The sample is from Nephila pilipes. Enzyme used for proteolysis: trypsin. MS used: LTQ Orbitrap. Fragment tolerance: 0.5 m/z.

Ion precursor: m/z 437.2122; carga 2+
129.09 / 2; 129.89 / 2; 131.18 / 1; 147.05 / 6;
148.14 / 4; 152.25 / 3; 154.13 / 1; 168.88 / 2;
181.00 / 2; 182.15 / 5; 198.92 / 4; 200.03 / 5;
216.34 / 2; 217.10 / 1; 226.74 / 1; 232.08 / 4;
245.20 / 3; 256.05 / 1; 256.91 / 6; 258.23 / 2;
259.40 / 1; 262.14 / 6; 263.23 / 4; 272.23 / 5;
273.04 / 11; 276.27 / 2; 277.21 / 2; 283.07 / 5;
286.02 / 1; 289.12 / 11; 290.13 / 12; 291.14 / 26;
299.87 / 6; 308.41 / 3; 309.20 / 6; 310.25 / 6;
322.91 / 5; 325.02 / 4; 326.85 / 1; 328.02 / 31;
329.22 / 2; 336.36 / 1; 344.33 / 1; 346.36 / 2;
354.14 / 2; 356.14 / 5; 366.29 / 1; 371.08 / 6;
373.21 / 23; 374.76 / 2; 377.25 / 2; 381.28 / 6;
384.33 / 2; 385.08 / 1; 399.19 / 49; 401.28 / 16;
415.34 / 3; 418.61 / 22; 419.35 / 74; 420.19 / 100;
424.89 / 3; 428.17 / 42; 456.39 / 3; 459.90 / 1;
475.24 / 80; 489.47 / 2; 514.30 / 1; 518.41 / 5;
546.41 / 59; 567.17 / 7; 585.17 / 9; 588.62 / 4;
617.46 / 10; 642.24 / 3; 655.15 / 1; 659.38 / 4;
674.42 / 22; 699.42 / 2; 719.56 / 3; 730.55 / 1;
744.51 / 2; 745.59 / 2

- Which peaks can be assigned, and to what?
  232.08	y2 +GR
289.12	y3 +G
475.24	y5 +GE
546.41	y6 +A
617.46	y7 +A
674.42	y8 +G
373.21	y9^2+ +A
129.09	b2 +GA
200.03	b3 +A
328.02	b5 +GA
399.19	b6 +A
456.39	b7 +G
585.17	b8 +E
642.24	b9 +G
699.42	b10 +G
272.23	y3-NH3
401.28	y4-NH3
182.15	b3-H2O
381.28	b6-H2O
567.17	b8-H2O
428.17	precursor-H2O^2+

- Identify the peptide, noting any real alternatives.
  GAAGAAGEGGR
Conf.: very high, 99%

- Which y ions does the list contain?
  y2, y3, y5, y6, y7, y8 and y9.